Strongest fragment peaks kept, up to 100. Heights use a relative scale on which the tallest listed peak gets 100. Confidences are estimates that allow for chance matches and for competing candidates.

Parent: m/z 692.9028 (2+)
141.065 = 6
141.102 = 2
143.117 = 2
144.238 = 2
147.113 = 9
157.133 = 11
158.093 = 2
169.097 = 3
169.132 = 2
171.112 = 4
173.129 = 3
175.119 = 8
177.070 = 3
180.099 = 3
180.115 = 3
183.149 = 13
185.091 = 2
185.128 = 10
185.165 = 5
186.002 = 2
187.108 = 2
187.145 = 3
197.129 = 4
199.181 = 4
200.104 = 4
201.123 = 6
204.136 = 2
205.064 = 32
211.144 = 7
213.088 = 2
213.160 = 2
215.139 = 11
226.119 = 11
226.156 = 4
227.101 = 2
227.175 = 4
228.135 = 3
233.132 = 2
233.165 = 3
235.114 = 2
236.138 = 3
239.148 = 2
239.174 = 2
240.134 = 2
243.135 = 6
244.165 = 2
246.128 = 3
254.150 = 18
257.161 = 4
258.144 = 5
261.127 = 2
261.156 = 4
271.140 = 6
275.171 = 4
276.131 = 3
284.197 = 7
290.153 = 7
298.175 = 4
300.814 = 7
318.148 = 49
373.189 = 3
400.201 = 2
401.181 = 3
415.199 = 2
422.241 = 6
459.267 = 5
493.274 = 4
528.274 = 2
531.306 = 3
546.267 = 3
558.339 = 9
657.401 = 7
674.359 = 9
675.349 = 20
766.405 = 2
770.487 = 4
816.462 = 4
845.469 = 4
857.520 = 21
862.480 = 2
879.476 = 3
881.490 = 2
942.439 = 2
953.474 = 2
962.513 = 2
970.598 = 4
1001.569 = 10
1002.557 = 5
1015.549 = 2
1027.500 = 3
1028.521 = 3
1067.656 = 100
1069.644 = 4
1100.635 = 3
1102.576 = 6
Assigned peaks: {"b2-CH4SO": 141.07, "internal GL-CO": 143.12, "y1-NH3": 158.09, "internal GL": 171.11, "internal IS-CO": 173.13, "y1": 175.12, "a2": 177.07, "internal LP-CO": 183.15, "internal LV-CO": 185.17, "internal IS": 201.12, "b2": 205.06, "internal LP": 211.14, "internal LV": 213.16, "b3-CH4SO": 254.15, "a3": 290.15, "internal PIS": 298.18, "b3": 318.15, "b4": 415.20, "y4": 459.27, "y5": 558.34, "y6": 657.40, "y7": 770.49, "y8": 857.52, "y9": 970.60, "y10": 1067.66}
Suggested sequence: M[Oxidation]GLPISLVVAVNR
Match probability: 99%
Alternatives: none close
PTMs: oxidation on M1 | Chemical formula: C61H109N17O17S | Share of listed intensity explained: 53% | Cleavages seen: 9 of 12 | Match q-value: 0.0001 | Taxon: Rattus norvegicus | Observed mass: 1383.791 Da

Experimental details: Origin (species): Rattus norvegicus. Experimental condition: strain: Sprague-Dawley; material: liver; treatment: disulfiram; dose: 100 mg/kg body weight; medium: standard diet; time: 12 weeks. Digestion of the proteins employed trypsin. Instrument used: Q Exactive. Fragmentation used: HCD.